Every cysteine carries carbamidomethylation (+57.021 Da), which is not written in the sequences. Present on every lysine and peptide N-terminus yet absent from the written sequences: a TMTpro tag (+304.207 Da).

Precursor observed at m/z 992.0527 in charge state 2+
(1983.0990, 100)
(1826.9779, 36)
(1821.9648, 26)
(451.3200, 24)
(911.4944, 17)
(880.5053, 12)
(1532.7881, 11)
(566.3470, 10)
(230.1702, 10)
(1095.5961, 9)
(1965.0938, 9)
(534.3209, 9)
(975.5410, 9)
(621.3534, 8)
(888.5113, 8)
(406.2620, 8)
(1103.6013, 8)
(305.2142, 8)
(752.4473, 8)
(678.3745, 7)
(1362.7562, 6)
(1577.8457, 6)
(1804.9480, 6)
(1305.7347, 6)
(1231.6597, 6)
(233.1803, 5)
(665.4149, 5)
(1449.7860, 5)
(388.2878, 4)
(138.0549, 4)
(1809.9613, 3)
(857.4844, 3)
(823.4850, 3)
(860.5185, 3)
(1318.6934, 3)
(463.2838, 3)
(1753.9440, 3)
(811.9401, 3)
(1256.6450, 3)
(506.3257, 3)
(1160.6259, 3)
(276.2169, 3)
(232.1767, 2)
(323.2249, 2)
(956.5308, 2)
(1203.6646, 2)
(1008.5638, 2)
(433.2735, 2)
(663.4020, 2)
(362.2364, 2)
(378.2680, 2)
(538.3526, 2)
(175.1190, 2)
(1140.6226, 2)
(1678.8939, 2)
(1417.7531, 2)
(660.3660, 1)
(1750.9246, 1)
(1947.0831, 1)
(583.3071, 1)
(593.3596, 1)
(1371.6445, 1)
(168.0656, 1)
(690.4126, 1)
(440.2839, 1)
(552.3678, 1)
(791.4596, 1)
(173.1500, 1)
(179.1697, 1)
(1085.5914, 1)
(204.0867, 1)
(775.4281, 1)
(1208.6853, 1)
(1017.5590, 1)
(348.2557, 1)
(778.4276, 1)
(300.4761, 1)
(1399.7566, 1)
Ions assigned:
m/z 305.2142: whole tag
m/z 378.2680: a1
m/z 406.2620: b1
m/z 451.3200: y1
m/z 463.2838: b2
m/z 506.3257: a3
m/z 534.3209: b3
m/z 566.3470: y2
m/z 593.3596: a4
m/z 621.3534: b4
m/z 660.3660: b5-18
m/z 665.4149: y3
m/z 678.3745: b5
m/z 752.4473: y4
m/z 775.4281: b6
m/z 823.4850: y5
m/z 860.5185: a7
m/z 880.5053: y6
m/z 888.5113: b7
m/z 975.5410: b8
m/z 1008.5638: y7
m/z 1085.5914: b9-18
m/z 1095.5961: y8
m/z 1103.6013: b9
m/z 1160.6259: b10
m/z 1203.6646: a11
m/z 1208.6853: y9
m/z 1231.6597: b11
m/z 1305.7347: y10
m/z 1318.6934: b12
m/z 1362.7562: y11
m/z 1399.7566: b13-18
m/z 1417.7531: b13
m/z 1449.7860: y12
m/z 1532.7881: b14
m/z 1577.8457: y14
m/z 1983.0990: parent
Putative peptide: TGASGPLSQGASVDK 0.99
Mods: only the fixed ones; Chemical formula: C72[13C]14H145N19[15N]4O29; Theoretical neutral mass: 1982.0930 Da; Protein: LOW QUALITY PROTEIN: atlastin-3-like (LOC103057625, A0A9F2WL03); Residues: 511-525; Measured neutral mass: 1982.091 Da; Residues whose order the peaks leave open: none

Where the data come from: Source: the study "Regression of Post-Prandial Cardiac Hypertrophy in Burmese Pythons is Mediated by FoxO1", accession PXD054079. The sample was taken from Python bivittatus. Experimental condition: material: heart ventricle tissue; mixed: pooled feeding timepoints (TMT multiplex). The protease used was trypsin. Data acquired on Q Exactive HF-X. Fragments with a clear isotope pattern were recalculated as singly charged ions.